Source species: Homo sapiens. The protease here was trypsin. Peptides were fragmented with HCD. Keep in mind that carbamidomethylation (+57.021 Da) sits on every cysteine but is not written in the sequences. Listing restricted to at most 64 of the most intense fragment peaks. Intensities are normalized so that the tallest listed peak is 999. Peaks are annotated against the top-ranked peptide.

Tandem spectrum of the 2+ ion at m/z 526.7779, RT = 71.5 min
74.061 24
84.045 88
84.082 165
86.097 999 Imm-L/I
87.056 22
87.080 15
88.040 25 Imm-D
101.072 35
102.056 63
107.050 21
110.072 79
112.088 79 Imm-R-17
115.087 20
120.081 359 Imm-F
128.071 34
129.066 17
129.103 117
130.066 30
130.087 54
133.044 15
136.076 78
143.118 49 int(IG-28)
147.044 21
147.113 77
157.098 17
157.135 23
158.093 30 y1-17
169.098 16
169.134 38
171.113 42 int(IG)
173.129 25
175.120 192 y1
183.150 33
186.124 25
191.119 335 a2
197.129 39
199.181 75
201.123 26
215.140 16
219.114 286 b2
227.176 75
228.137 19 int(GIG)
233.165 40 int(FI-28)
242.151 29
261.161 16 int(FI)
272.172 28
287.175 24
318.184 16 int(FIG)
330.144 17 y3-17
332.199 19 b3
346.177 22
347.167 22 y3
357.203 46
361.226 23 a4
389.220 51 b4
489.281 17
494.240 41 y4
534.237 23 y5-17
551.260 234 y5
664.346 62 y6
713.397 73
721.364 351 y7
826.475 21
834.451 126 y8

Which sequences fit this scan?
{"AFIGIGFGDR": "99%"}

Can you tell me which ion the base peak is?
The ion at m/z 86.097 is Imm-L/I, corresponding to the immonium ion of leucine or isoleucine.

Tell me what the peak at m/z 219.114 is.
The signal at m/z 219.114 corresponds to b2, namely the first 2 residues (AF), charge 1+.